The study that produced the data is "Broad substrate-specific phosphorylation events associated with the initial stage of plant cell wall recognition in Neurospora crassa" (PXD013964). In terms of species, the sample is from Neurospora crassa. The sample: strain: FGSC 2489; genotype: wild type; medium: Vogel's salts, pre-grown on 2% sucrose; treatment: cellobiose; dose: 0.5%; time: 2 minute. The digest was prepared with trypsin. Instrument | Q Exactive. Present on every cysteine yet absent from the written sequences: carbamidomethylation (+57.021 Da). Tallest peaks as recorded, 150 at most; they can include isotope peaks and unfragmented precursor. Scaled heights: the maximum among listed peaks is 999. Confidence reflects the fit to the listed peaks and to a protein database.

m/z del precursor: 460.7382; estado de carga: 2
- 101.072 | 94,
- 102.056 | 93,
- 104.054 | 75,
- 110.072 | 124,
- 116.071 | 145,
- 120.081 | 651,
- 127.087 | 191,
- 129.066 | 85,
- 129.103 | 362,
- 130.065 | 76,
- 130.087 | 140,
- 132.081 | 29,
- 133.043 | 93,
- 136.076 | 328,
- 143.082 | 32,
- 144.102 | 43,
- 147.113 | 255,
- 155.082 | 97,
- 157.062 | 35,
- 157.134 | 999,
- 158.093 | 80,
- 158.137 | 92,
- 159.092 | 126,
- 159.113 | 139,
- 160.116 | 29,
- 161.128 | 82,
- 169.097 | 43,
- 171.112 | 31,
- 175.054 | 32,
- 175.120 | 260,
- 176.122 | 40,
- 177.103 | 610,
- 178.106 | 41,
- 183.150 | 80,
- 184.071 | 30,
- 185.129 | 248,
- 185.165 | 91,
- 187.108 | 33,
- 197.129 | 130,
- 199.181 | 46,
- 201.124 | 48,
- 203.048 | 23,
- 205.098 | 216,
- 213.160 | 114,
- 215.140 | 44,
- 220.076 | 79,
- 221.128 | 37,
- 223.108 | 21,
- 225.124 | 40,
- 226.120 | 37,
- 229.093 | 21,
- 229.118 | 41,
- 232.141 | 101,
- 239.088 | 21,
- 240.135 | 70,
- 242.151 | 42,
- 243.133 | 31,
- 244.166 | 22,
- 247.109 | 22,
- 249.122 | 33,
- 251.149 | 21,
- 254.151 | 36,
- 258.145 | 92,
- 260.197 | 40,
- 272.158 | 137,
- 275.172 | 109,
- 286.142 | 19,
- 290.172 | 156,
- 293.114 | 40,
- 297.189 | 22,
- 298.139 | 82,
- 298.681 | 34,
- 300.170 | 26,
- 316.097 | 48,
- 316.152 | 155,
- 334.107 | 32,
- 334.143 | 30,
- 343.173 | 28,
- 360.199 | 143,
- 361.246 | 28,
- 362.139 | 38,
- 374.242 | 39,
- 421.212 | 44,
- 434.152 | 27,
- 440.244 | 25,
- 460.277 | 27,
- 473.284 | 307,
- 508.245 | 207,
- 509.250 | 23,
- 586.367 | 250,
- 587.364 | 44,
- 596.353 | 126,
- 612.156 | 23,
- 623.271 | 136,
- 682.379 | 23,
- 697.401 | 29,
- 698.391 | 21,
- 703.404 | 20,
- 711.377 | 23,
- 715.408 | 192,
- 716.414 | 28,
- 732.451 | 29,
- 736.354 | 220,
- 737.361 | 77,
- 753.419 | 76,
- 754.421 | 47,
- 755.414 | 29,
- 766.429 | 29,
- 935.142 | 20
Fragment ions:
y1	147.113
y2	290.172
y3	421.212
y4	508.245
y5	623.271
y6	736.354
b2	185.129
y1-H2O	129.103
y1-NH3	130.087
y2-H2O	272.158
a2	157.134
internal-LDS-H2O	298.139
internal-DSM-H2O	316.097
internal-LDS	316.152
internal-DSM	334.107
internal-SME[Methyl]	362.139
immonium M	104.054
a2 M+1	158.137
y4 M+1	509.250
y6 M+1	737.361
Interpretation: AILDSME[Methyl]K - strong, 90%
Bonds covered: 6 of 7; Source protein: Isocitrate dehydrogenase [NAD] subunit 1, mitochondrial (tca-6, Q7SFV4); Residues: 376-383; Neutral mass: 919.462 Da; Stretches of unproven order: A1-I2